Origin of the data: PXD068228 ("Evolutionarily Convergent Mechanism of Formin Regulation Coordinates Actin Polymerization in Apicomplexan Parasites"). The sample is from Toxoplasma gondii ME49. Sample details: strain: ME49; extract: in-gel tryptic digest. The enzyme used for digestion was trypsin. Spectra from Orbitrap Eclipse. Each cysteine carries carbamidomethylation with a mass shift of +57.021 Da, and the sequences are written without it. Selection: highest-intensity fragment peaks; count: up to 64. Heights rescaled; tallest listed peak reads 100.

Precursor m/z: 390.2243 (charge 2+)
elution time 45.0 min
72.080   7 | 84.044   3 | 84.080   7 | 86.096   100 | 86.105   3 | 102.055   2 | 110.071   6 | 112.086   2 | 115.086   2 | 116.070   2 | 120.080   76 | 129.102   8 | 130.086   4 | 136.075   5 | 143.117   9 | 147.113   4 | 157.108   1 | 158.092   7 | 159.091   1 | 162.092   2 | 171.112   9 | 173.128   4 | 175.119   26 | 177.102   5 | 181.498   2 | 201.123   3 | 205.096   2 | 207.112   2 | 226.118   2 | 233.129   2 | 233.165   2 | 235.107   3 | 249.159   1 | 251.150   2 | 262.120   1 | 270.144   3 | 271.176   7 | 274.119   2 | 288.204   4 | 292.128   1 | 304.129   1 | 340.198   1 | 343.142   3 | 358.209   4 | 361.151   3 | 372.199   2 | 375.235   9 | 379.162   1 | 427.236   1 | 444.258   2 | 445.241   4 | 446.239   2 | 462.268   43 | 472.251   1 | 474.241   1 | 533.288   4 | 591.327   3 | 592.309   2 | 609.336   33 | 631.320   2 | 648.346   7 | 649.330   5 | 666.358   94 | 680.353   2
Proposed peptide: LGFSSLR
How sure: 99%
Elemental formula: C35H58N10O10 | Precursor mass error: +0.4 ppm | Explained intensity: 83% | Backbone bonds with an ion: 6 of 6 | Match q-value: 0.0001 | Source protein: RAP domain-containing protein (TGME49_214750, S8G4E7) | Organism: Toxoplasma gondii | Precursor neutral mass: 778.434 Da | Residues whose order the peaks leave open: none
Fragment assignments:
86.10	imm(L/I)
112.09	imm(R-NH3)
120.08	imm(F)
143.12	a2
157.11	y1-H2O
158.09	y1-NH3
171.11	b2
173.13	internal-SL-CO
175.12	y1
177.10	internal-GF-CO
201.12	internal-SL
205.10	internal-GF
207.11	internal-FS-CO
235.11	internal-FS
271.18	y2-NH3
274.12	internal-GFS-H2O
288.20	y2
292.13	internal-GFS
358.21	y3-NH3
375.24	y3
379.16	internal-GFSS
444.26	y4-H2O
445.24	y4-NH3
462.27	y4
591.33	y5-H2O
592.31	y5-NH3
609.34	y5
648.35	y6-H2O
649.33	y6-NH3
666.36	y6